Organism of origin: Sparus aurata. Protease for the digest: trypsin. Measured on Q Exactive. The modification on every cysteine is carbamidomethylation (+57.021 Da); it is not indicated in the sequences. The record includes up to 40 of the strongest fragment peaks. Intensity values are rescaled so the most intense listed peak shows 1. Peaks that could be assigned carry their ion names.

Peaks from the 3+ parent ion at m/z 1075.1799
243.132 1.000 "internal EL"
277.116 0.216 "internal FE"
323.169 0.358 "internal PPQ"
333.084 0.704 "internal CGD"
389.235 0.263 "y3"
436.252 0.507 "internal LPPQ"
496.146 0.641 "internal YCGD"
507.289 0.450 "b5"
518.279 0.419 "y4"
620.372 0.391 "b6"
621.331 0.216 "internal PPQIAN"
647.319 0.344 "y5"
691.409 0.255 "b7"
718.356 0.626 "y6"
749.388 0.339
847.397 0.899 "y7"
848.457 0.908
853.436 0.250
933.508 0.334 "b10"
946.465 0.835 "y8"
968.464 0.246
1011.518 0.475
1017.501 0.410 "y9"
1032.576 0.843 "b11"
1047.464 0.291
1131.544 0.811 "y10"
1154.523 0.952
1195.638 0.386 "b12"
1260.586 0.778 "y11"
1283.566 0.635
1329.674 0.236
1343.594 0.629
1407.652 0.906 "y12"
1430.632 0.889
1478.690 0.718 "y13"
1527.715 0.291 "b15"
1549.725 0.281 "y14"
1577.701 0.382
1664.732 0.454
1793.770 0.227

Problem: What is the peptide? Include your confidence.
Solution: ALPPQIANGAVYCGDFAAFENAVEAEELEK (confidence 99%)